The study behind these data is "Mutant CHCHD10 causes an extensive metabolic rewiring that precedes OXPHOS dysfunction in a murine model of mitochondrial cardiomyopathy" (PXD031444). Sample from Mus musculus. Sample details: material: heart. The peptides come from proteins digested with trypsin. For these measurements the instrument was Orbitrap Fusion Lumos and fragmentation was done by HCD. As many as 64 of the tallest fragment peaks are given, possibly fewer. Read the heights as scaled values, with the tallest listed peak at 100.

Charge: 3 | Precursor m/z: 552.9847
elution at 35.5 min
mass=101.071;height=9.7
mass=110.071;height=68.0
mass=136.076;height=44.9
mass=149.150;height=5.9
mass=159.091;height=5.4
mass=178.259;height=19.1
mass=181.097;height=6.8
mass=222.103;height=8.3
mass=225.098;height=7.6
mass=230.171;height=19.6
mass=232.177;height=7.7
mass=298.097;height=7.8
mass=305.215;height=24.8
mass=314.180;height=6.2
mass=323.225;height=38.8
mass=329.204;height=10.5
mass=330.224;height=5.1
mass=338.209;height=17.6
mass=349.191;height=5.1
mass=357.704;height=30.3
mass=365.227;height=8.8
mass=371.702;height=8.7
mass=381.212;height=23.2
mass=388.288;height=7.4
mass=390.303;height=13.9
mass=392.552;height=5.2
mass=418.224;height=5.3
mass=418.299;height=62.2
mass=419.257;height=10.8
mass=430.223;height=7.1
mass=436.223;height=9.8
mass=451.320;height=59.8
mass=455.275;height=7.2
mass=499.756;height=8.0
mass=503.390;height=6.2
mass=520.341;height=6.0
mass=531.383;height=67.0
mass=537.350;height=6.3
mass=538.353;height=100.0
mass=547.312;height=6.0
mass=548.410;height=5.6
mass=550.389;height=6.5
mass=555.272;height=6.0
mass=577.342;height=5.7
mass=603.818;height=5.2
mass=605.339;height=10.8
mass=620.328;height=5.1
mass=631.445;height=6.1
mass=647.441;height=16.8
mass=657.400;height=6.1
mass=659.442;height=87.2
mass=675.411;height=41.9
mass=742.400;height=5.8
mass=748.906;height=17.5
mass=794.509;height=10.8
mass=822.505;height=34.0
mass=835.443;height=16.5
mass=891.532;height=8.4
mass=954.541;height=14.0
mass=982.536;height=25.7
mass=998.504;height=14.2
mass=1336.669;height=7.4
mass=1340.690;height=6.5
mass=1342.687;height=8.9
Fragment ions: 538.353 (y2), 659.442 (b3), 110.071 (immonium H), 531.383 (b2), 418.299 (b1), 451.320 (y1), 136.076 (immonium Y), 675.411 (y3), 822.505 (b4), 982.536 (b5), 305.215 (whole tag), 338.209 (y3++), 835.443 (y4), 998.504 (y5), 954.541 (a5), 390.303 (a1), 794.509 (a4), 329.204 (y3-H2O++), 101.071 (immonium Q), 499.756 (y5++), 298.097 (internal C[+57.0215]H), 225.098 (internal HS), 503.390 (a2), 631.445 (a3), 657.400 (y3-H2O), 547.312 (prec-NH3+++), 520.341 (y2-H2O), 555.272 (y6-NH3++), 418.224 (y4++), 603.818 (b7++), 620.328 (y7++)
ID: [+304.2071]-LIQYC[+57.0215]HSK[+304.2071] (0.99)
Precursor error: +0.5 ppm | Cleavages seen: 7 of 7 | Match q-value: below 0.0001 | Residues whose order the peaks leave open: none